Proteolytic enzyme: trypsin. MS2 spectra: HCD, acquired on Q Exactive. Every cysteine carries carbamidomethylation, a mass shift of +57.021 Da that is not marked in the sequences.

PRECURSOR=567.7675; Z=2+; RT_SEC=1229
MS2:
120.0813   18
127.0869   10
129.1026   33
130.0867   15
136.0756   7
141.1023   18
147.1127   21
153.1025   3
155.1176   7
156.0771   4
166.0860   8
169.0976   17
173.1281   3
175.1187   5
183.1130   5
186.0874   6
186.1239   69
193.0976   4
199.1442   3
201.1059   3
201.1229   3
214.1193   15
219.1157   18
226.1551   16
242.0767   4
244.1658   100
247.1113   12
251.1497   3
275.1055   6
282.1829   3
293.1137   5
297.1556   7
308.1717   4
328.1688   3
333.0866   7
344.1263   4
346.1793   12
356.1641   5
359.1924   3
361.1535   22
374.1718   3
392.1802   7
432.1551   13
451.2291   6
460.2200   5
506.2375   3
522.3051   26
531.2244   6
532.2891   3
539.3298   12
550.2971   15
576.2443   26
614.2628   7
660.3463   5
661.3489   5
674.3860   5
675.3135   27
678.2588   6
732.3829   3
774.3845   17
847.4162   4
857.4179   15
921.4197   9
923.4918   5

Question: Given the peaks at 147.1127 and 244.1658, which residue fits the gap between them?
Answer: gap=97.0531; residue=proline (P); residue mass=97.0528

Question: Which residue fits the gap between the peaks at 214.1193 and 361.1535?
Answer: The interval measures 147.0342 and matches methionine (M) with oxidation, residue mass 147.0354.

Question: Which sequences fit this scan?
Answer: NVM(+15.99)VVGCDPK (99%)

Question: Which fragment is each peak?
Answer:
129.1026	y1-H2O
130.0867	y1-NH3
147.1127	y1
186.1239	a2
199.1442	int. VV
214.1193	b2
219.1157	int. VM(+15.99)-CO
226.1551	y2-H2O
244.1658	y2
247.1113	int. VM(+15.99)
297.1556	b3-CH4SO
333.0866	int. GCD
344.1263	b3-NH3
346.1793	int. VM(+15.99)V
359.1924	y3
361.1535	b3
432.1551	int. VGCD
460.2200	b4
576.2443	y5
675.3135	y6
774.3845	y7
857.4179	y8-CH4SO
921.4197	y8

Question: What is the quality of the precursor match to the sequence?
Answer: Error -0.4 ppm vs. calculated m/z 567.7677.

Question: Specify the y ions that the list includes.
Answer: y1, y2, y3, y5, y6, y7 and y8.

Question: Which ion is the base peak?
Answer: Peak at m/z 244.1658, assigned y2: the last 2 residues (PK), charge 1+.